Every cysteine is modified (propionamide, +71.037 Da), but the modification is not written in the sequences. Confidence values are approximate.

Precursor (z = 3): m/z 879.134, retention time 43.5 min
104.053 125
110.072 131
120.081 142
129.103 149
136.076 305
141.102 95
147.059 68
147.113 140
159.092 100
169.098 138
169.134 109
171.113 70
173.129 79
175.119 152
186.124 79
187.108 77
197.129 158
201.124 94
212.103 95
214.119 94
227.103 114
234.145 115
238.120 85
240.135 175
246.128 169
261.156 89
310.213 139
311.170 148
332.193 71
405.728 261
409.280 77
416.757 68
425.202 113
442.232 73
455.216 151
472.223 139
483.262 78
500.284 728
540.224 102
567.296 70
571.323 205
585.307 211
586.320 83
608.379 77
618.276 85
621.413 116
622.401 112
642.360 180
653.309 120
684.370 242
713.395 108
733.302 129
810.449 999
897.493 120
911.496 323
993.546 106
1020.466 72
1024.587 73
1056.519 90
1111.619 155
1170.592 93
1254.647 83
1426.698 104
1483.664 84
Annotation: 104.05 [imm M] | 129.10 [y1-H2O] | 141.10 [internal-PA-CO] | 147.11 [y1] | 169.10 [internal-PA] | 169.13 [internal-PV-CO] | 171.11 [internal-AV] | 173.13 [internal-SL-CO] | 186.12 [internal-VN-CO] | 187.11 [internal-VS] | 197.13 [internal-PV] | 201.12 [internal-SL] | 214.12 [internal-VN] | 240.14 [internal-PAA] | 261.16 [y2] | 310.21 [internal-PVL] | 311.17 [internal-PAAA] | 332.19 [y3] | 405.73 [y9++] | 409.28 [internal-PVLV] | 442.23 [internal-PSAVS] | 472.22 [b5] | 500.28 [y5] | 567.30 [b6-H2O] | 571.32 [y6] | 585.31 [b6] | 642.36 [y7] | 684.37 [b7] | 713.40 [y8] | 810.45 [y9] | 897.49 [b9] | 911.50 [y10] | 1024.59 [y11] | 1111.62 [y12] | 1170.59 [b12]
Shortlist:
1. SGMPVLVNVGESPSAVSLTPAAAPAANK (confidence 99%)
Modifications: none; Calculated mass: 2634.3687 Da; Explained intensity: 65%; Neutral mass: 2634.380 Da

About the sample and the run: The enzyme used for digestion was trypsin. Data were collected on Q Exactive.